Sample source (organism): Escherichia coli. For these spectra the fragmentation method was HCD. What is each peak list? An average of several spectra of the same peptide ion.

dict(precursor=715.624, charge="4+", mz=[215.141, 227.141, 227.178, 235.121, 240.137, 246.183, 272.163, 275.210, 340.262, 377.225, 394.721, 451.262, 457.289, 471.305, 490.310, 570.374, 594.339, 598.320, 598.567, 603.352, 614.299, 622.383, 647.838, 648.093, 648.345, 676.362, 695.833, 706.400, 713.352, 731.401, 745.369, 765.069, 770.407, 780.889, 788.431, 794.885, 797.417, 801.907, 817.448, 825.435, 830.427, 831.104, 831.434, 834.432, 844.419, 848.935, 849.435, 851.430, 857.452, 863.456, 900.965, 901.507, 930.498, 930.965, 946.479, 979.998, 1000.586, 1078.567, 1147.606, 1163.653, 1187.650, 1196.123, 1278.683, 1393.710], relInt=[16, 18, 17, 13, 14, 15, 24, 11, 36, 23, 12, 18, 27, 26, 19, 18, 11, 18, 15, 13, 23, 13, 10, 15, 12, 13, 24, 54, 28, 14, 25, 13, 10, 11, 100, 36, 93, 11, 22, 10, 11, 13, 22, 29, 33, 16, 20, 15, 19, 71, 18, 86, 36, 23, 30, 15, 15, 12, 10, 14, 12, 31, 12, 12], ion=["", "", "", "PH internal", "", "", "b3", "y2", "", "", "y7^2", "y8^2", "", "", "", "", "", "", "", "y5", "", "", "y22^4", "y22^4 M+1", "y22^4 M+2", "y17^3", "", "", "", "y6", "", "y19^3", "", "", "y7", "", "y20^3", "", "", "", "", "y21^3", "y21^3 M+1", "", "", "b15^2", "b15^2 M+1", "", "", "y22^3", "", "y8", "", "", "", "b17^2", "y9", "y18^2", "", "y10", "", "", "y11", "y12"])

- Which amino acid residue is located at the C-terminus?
  Lysine [K].

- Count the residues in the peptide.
  A total of 25 residues.

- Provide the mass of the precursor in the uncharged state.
  In daltons, 2858.467, from (m/z − 1.00728) × 4.

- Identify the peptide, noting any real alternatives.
  SALPTPHEIRNHLDDYVIGQEQAKK (high)